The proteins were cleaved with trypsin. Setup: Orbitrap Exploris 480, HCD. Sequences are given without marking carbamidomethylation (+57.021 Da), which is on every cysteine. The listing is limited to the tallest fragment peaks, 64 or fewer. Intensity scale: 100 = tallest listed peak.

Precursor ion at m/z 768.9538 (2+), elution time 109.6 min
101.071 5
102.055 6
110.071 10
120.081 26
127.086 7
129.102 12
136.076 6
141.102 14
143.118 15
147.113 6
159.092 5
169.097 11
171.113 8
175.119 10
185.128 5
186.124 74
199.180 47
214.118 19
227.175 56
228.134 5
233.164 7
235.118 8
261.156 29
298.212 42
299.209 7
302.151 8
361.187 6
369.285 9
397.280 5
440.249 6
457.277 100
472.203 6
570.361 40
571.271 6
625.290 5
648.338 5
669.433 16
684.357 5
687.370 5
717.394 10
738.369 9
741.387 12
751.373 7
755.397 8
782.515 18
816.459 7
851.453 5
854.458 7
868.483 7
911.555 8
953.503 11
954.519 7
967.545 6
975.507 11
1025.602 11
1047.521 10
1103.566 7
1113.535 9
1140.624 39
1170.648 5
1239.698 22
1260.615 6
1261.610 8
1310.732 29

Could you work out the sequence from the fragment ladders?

Neutral precursor mass: 1535.893 Da, from m/z 768.9538 at charge 2+.

For the y series, read from the C-terminus and start from water plus a proton (19.018):
y1 147.113: +128.095 = K
y2 261.156: +114.043 = N
y4 457.277: +196.121 = perhaps P + V (order unknown)
y5 570.361: +113.084 = L/I
y6 669.433: +99.072 = V
y7 782.515: +113.082 = L/I
y8 911.555: +129.040 = E
y9 1025.602: +114.047 = N
y10 1140.624: +115.022 = D
y11 1239.698: +99.074 = V
y12 1310.732: +71.034 = A
Step from the final y ion to the whole peptide (MH+): 226.17 = possibly L/I + L/I

In the b series, reading runs from the N-terminus and begins at a proton (1.007):
b2 227.175: +226.168 = possibly L/I + L/I
b3 298.212: +71.037 = A
b4 397.280: +99.068 = V
b 755.397: +358.117 = a gap (residues unknown)
b 868.483: +113.086 = L/I
b 967.545: +99.062 = V

What the steps support is {226.168}AVDNELVL{196.121}NK; they leave the rest open. Any L could be I.

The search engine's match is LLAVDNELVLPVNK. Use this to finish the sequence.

LL accounts for the 226.168 gap (calc. 226.168).
PV accounts for the 196.121 gap (calc. 196.121).
Whole peptide: calculated 1535.892 Da, measured 1535.893.

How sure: almost certain
Peaks accounted for: 457.277 is y(4) | 227.175 is b(2) | 199.180 is a(2) | 298.212 is b(3) | 570.361 is y(5) | 1140.624 is y(10) | 261.156 is y(2) | 1310.732 is y(12) | 1239.698 is y(11) | 782.515 is y(7) | 669.433 is y(6) | 143.118 is internal AV-CO | 129.102 is y(1)-H2O | 1025.602 is y(9) | 369.285 is a(4) | 738.369 is b(7)-NH3 | 911.555 is y(8) | 755.397 is b(7) | 171.113 is internal AV | 868.483 is b(8) | 147.113 is y(1) | 967.545 is b(9) | 472.203 is internal DNEL | 440.249 is y(4)-NH3 | 102.055 is E immonium | 851.453 is b(8)-NH3 | 397.280 is b(4) | 185.128 is internal LA
Likely interfering peptide: NVFITPHDAAVSEENALFCHVETQIAR, charge 4, m/z 767.88; its peaks: 175.119 is y(1) | 214.118 is b(2) | 361.187 is b(3) | 717.394 is y(6) | 816.459 is y(7) | 1260.615 is y(10)